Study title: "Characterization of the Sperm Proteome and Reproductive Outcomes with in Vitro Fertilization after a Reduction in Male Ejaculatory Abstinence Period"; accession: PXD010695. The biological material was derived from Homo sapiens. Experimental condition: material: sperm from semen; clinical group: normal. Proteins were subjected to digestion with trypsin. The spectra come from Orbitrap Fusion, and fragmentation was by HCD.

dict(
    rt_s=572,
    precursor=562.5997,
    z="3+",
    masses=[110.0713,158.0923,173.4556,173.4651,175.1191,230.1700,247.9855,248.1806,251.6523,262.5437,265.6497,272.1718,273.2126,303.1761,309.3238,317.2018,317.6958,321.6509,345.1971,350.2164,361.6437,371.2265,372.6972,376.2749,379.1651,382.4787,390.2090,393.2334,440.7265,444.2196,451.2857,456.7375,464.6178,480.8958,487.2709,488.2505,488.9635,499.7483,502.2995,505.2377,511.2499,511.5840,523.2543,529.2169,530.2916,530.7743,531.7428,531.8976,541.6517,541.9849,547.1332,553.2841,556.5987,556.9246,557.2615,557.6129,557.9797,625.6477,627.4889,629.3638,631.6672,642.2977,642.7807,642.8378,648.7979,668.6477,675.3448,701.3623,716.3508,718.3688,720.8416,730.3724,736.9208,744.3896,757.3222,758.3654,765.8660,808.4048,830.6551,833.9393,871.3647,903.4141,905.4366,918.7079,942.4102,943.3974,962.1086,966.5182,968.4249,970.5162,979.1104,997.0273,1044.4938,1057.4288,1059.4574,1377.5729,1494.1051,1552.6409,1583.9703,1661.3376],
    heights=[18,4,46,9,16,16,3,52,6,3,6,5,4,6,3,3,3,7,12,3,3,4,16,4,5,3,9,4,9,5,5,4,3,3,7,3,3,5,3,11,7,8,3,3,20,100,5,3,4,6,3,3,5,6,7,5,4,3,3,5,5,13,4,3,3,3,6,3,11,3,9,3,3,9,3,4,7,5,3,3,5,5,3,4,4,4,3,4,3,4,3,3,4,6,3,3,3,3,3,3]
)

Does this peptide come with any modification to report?
Yes, the peptide carries a TMT 6/10/11-plex tag on the N-terminus.

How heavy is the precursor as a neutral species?
1684.777 Da, from (m/z − 1.00728) × 3.

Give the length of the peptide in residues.
12 residues in total.

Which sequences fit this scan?
1. (+229.16)-YHVDANDHDQSR [0.99]

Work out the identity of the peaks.
175.1191  y1
390.2090  y3
505.2377  y4
642.2977  y5
321.6509  y5^2
757.3222  y6
379.1651  y6^2
871.3647  y7
942.4102  y8
1057.4288  y9
529.2169  y9^2
393.2334  b1
530.2916  b2
265.6497  b2^2
629.3638  b3
744.3896  b4
372.6972  b4^2
1044.4938  b7
648.7979  b9^2
158.0923  y1-NH3
502.2995  a2
556.5987  precursor-H2O^3
556.9246  precursor-NH3^3
110.0713  imm(H)
230.1700  whole tag
557.2615  precursor-NH3^3 M+1

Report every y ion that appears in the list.
y1, y3, y4, y5, y6, y7, y8 and y9.

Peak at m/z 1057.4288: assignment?
m/z 1057.4288 represents y9, namely the last 9 residues (DANDHDQSR), charge 1+.

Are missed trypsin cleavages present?
There are none.

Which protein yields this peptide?
Semenogelin-1 (SEMG1, P04279), residues 69 to 80.